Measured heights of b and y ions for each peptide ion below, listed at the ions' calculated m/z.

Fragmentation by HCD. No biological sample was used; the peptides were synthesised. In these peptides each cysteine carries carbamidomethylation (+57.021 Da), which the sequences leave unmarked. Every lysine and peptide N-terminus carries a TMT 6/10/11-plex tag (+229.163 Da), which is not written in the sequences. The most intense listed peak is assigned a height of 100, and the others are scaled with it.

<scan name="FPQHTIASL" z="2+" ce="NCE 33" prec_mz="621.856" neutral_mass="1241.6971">
<peak_mz>110.071 132.102 219.134 290.171 370.208 377.239 420.732 477.274 512.792 556.309 602.350 641.362 739.409 840.457 953.541</peak_mz>
<intensity>10 1 6 2 34 6 100 21 33 11 25 1 8 4 1</intensity>
<assignment>"immonium H" "y1" "y2" "y3" "b4^2" "b1" "b5^2" "b6^2" "b7^2" "b8^2" "b3" "y6" "b4" "b5" "b6"</assignment>
</scan>

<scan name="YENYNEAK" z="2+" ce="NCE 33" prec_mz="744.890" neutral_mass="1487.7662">
<peak_mz>376.276 393.234 447.313 522.276 576.355 636.319 690.398 799.382 853.462 913.425 967.505 1042.468 1096.547 1113.505</peak_mz>
<intensity>86 65 100 64 28 73 70 44 32 24 51 65 57 32</intensity>
<assignment>"y1" "b1" "y2" "b2" "y3" "b3" "y4" "b4" "y5" "b5" "y6" "b6" "y7" "b7"</assignment>
</scan>

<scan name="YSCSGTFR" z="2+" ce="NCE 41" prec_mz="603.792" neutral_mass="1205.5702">
<peak_mz>175.119 322.187 393.234 480.266 567.289 640.296 727.328 784.350 814.351 885.397</peak_mz>
<intensity>100 10 17 16 7 16 20 28 28 17</intensity>
<assignment>"y1" "y2" "b1" "b2" "y5" "b3" "b4" "b5" "y7" "b6"</assignment>
</scan>

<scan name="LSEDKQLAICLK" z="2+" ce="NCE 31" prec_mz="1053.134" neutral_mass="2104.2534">
<peak_mz>376.276 489.360 559.329 649.390 674.356 716.460 728.942 762.474 773.973 808.958 833.512 865.500 882.010 946.596 1031.614 1074.654 1159.672 1343.793 1431.912 1456.878 1546.939 1616.908</peak_mz>
<intensity>45 20 13 51 44 100 15 26 16 19 32 19 31 21 22 14 23 39 42 48 9 14</intensity>
<assignment>"y1" "y2" "b3" "y3" "b4" "y8^2" "b9^2" "y4" "y9^2" "b10^2" "y5" "b11^2" "y11^2" "y6" "b5" "y7" "b6" "b8" "y8" "b9" "y9" "b10"</assignment>
</scan>

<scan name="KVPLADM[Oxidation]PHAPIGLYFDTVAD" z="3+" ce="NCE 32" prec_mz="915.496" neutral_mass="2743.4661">
<peak_mz>134.045 205.082 294.218 304.150 343.752 448.820 484.339 541.852 587.428 615.370 663.896 686.497 732.426 767.944 816.471 873.013 901.524 958.066 967.670 1039.597 1082.697 1113.131 1170.645 1221.169 1229.733 1463.844 1534.882</peak_mz>
<intensity>5 19 4 4 18 9 7 46 11 31 3 8 72 100 4 20 18 42 2 31 19 5 15 4 8 2 4</intensity>
<assignment>"y1" "y2" "b1^2" "y3" "b2^2" "b4^2" "b5^2" "b6^2" "b1" "b7^2" "b8^2" "b2" "b9^2" "b10^2" "b11^2" "b12^2" "b13^2" "b14^2" "b5" "b15^2" "b6" "b16^2" "b17^2" "b18^2" "b7" "b9" "b10"</assignment>
</scan>

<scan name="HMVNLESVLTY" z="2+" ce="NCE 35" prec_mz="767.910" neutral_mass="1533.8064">
<peak_mz>182.081 283.129 367.229 396.213 412.736 477.257 498.270 520.773 597.338 711.381 824.465 953.508 1040.540 1139.608</peak_mz>
<intensity>33 56 36 2 100 76 40 47 42 53 18 18 20 7</intensity>
<assignment>"y1" "y2" "b1" "y3" "b5^2" "b6^2" "b2" "b7^2" "b3" "b4" "b5" "b6" "b7" "b8"</assignment>
</scan>

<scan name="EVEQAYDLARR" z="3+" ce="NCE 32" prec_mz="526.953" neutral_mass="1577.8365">
<peak_mz>166.114 175.119 201.632 258.174 315.688 331.220 359.213 397.219 402.257 432.738 458.281 496.767 515.341 561.289 587.324 610.823 630.368 702.870 715.382 786.419 793.432 864.469 949.483 992.527 1064.510 1177.594 1248.631</peak_mz>
<intensity>1 38 3 100 6 5 10 10 7 5 29 23 18 5 66 19 15 42 45 41 7 3 4 1 37 1 2</intensity>
<assignment>"y2^2" "y1" "y3^2" "y4^2" "y5^2" "y2" "b1" "y6^2" "y3" "y7^2" "b2" "y8^2" "y4" "y9^2" "b3" "y10^2" "y5" "b10^2" "b4" "b5" "y6" "y7" "b6" "y8" "b7" "b8" "b9"</assignment>
</scan>

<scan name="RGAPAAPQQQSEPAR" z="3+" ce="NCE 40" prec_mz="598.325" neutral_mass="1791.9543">
<peak_mz>172.108 175.119 193.639 222.150 246.156 257.669 306.195 341.714 343.209 377.232 386.271 425.758 443.293 472.251 489.788 514.330 520.760 553.817 559.283 611.383 617.846 661.362 682.420 687.342 725.884 753.457 809.929 815.401 850.510 943.459 978.568 1040.512 1106.627 1111.549 1182.586 1279.639</peak_mz>
<intensity>2 43 2 3 4 11 26 59 96 58 11 27 3 13 31 13 10 16 60 7 9 3 61 52 5 100 2 75 1 39 13 47 5 4 2 3</intensity>
<assignment>"y3^2" "y1" "b1^2" "b2^2" "y2" "b3^2" "b4^2" "b5^2" "y3" "b6^2" "b1" "b7^2" "b2" "y4" "b8^2" "b3" "y9^2" "b9^2" "y5" "b4" "b10^2" "b11^2" "b5" "y6" "b12^2" "b6" "b14^2" "y7" "b7" "y8" "b8" "y9" "b9" "y10" "y11" "y12"</assignment>
</scan>

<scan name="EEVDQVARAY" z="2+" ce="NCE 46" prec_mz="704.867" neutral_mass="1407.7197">
<peak_mz>182.081 253.118 359.213 409.219 480.257 488.255 579.325 587.324 702.351 707.383 822.410 830.409 921.479 929.478 1000.515 1050.521</peak_mz>
<intensity>12 5 30 6 7 62 5 30 100 28 4 40 4 5 3 2</intensity>
<assignment>"y1" "y2" "b1" "y3" "y4" "b2" "y5" "b3" "b4" "y6" "y7" "b5" "y8" "b6" "b7" "y9"</assignment>
</scan>

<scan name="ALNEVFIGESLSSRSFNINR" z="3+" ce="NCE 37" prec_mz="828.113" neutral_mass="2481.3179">
<peak_mz>175.119 289.162 301.207 414.291 528.334 640.839 657.377 733.871 750.389 756.445 863.947 903.514 913.481 978.003 1016.598 1035.024 1041.047 1073.619 1091.566 1097.589 1154.610</peak_mz>
<intensity>92 8 46 31 31 54 92 8 23 100 15 62 15 8 15 23 15 8 15 8 15</intensity>
<assignment>"y1" "y2" "b1" "b2" "b3" "y11^2" "b4" "y13^2" "y6" "b5" "y15^2" "b6" "y16^2" "y17^2" "b7" "y18^2" "b17^2" "b8" "y19^2" "b18^2" "b19^2"</assignment>
</scan>

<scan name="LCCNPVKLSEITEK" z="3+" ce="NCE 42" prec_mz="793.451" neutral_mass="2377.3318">
<peak_mz>343.254 376.276 503.285 505.318 606.366 663.316 665.872 703.437 719.450 722.414 765.930 777.359 801.498 830.452 848.493 874.411 935.525 937.518 938.534 973.480 1048.609</peak_mz>
<intensity>85 100 46 33 61 29 41 10 27 13 16 94 10 19 10 17 30 5 4 22 19</intensity>
<assignment>"b1" "y1" "b2" "y2" "y3" "b3" "b7^2" "y8^2" "y4" "b8^2" "b9^2" "b4" "y10^2" "b10^2" "y5" "b5" "y6" "b12^2" "y12^2" "b6" "y7"</assignment>
</scan>

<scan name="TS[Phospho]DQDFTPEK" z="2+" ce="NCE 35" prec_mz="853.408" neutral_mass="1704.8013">
<peak_mz>331.218 376.276 498.216 505.318 602.371 613.243 703.419 850.487 856.329 965.514 1003.397 1093.573 1208.600</peak_mz>
<intensity>21 53 3 5 100 13 18 31 10 6 2 14 4</intensity>
<assignment>"b1" "y1" "b2" "y2" "y3" "b3" "y4" "y5" "b5" "y6" "b6" "y7" "y8"</assignment>
</scan>

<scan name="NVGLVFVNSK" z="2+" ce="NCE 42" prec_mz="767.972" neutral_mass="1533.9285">
<peak_mz>344.213 376.276 443.282 463.308 500.303 577.351 596.369 613.387 676.419 712.456 823.488 859.524 922.556 958.592 1035.640 1072.635 1092.661 1191.730</peak_mz>
<intensity>100 24 30 28 67 31 3 57 15 38 18 16 7 5 2 2 5 1</intensity>
<assignment>"b1" "y1" "b2" "y2" "b3" "y3" "y9^2" "b4" "y4" "b5" "y5" "b6" "y6" "b7" "y7" "b8" "y8" "y9"</assignment>
</scan>